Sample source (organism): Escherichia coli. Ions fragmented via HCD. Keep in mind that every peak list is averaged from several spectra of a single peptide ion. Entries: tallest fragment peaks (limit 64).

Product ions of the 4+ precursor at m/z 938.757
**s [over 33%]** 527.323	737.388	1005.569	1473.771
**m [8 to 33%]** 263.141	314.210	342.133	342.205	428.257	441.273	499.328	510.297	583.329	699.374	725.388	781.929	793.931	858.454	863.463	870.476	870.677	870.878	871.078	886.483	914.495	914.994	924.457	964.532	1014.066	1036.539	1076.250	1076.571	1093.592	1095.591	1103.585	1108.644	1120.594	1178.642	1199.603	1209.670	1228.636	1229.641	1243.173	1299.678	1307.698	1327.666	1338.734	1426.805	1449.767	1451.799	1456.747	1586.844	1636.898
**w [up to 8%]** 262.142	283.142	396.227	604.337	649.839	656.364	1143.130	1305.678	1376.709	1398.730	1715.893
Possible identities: {"SLLNVPAGKDLPEDIYVVIEIPANADPIKYEIDK": 0.99}
Mods: none
Calculated mass: 3750.9972 Da
Explained intensity: 61%
Bond coverage: 17 of 33
Source protein: Inorganic pyrophosphatase (ppa, P0A7A9)
Protein positions: 2-35
Residues the ladder does not order: S1-L3, P6-L11, P12-D14, N24-A25, P27-I32, D33-K34
Fragment matches:
m/z 1473.771: y13+
m/z 737.388: y13++
m/z 1005.569: y8+
m/z 527.323: b5+
m/z 342.205: int(VIE)
m/z 964.532: y17++
m/z 914.994: y16++
m/z 793.931: y14++
m/z 1108.644: b11+
m/z 510.297: b5-NH3+
m/z 342.133: int(PED)
m/z 428.257: b4+
m/z 725.388: b14++
m/z 858.454: y15++
m/z 1449.767: b14+
m/z 441.273: int(VVIE)
m/z 314.210: b3+
m/z 1014.066: y18++
m/z 1095.591: y19++
m/z 1120.594: y9+
m/z 863.463: b16++
m/z 781.929: b15++
m/z 263.141: int(YV)
m/z 1586.844: y14+
m/z 499.328: a5+
m/z 1456.747: y13-NH3+
m/z 1305.678: y11+
m/z 1715.893: y15+
m/z 262.142: y2+
m/z 396.227: int(IPAN)
m/z 1376.709: y12+
m/z 1143.130: y20-H2O++
m/z 283.142: int(PAN)